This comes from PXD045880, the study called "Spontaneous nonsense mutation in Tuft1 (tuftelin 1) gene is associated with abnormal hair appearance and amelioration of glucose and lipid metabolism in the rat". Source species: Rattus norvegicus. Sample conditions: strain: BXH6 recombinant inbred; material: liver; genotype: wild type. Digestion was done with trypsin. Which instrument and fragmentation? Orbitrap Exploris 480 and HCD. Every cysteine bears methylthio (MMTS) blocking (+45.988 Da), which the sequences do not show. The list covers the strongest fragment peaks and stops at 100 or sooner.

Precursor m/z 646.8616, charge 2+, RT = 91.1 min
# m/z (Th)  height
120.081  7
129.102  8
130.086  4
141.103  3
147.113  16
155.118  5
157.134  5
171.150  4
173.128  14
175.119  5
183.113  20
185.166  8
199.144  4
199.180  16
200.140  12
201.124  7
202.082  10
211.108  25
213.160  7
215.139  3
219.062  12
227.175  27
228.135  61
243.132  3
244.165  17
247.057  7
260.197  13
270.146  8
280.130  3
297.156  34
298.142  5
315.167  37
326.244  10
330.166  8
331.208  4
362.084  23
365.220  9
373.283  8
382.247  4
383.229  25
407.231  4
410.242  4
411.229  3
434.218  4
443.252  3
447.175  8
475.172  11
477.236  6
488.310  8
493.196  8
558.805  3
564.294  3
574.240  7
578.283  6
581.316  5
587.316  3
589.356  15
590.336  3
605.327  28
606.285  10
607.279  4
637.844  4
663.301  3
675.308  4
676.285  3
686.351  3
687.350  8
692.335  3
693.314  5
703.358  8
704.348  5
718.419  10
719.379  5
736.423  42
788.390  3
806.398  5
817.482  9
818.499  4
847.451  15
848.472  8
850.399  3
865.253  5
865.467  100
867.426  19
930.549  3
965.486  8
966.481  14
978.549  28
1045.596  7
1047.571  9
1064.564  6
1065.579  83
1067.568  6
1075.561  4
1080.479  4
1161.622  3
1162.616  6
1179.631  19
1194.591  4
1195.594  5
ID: LNSIEFTDIIK
Certainty: very high
Not ruled out: none in contention
Molecular formula: C59H97N13O19; Monoisotopic mass: 1291.7024 Da; Intensity explained: 62%; Cleavages seen: 10 of 10; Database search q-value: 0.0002; Source protein: Transferrin receptor protein 1 (Tfrc, Q99376); Residues: 137-147; Species: Rattus norvegicus; Measured neutral mass: 1291.709 Da; Residues the ladder does not order: none
Fragment matches: y1 at 147.113 | y2 at 260.197 | y3 at 373.283 | y4 at 488.310 | y5 at 589.356 | y6 at 736.423 | y7 at 865.467 | y8 at 978.549 | y9 at 1065.579 | y10 at 1179.631 | b2 at 228.135 | b3 at 315.167 | y1-H2O at 129.102 | y1-NH3 at 130.086 | y6-H2O at 718.419 | y7-H2O at 847.451 | y9-H2O at 1047.571 | y10-H2O at 1161.622 | y10-H2O++ at 581.316 | b2-NH3 at 211.108 | b3-H2O at 297.156 | b3-NH3 at 298.142 | b4-H2O at 410.242 | b4-NH3 at 411.229 | b6-H2O at 686.351 | b7-NH3 at 788.390 | a2 at 200.140 | internal-SI-CO at 173.128 | internal-SI-H2O at 183.113 | internal-II-CO at 199.180 | internal-SI at 201.124 | internal-NS at 202.082 | internal-IE-CO at 215.139 | internal-II at 227.175 | internal-IE at 243.132 | internal-SIE at 330.166 | internal-TDII at 443.252 | internal-SIEF at 477.236 | internal-EFTD at 493.196 | Imm-F at 120.081